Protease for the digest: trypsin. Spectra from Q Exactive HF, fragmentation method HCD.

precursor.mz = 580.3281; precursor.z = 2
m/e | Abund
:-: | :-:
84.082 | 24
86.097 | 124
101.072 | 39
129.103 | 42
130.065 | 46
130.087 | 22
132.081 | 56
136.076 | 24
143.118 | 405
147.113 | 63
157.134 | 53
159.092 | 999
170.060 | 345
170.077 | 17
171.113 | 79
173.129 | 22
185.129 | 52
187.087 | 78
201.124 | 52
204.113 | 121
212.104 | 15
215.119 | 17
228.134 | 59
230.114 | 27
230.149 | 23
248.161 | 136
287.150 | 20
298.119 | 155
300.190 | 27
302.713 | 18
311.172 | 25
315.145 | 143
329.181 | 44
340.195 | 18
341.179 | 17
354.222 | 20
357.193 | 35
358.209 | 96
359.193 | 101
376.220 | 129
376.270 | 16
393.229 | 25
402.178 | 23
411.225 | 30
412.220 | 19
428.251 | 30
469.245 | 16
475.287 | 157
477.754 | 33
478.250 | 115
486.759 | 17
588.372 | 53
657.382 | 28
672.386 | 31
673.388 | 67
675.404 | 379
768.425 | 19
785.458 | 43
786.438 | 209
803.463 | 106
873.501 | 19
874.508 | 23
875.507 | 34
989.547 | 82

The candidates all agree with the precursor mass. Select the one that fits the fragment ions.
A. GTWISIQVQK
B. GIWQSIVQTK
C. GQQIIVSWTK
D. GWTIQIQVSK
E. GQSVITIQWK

Option B. Count the b and y ions that match: 1 for A, 10 for B, 2 for C, 1 for D and 1 for E.

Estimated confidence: 99%
Annotation:
y1 147.113
y2 248.161
y3 376.220
y4 475.287
y5 588.372
y6 675.404
y7 803.463
y8 989.547
b2 171.113
b3 357.193
y1-H2O 129.103
y1-NH3 130.087
y2-H2O 230.149
y3-H2O 358.209
y3-NH3 359.193
y7-H2O 785.458
y7-NH3 786.438
y7-H2O^2 393.229
y8-NH3^2 486.759
a2 143.118
internal SI-CO 173.129
internal SI 201.124
internal QT-H2O 212.104
internal VQ 228.134
internal QT 230.114
internal WQ-CO 287.150
internal SIV 300.190
internal QSI-H2O 311.172
internal WQ 315.145
internal QSI 329.181
internal WQS 402.178
internal QSIV 428.251
Imm-K-NH3 84.082
Imm-L/I 86.097
Imm-Q 101.072
Imm-W 159.092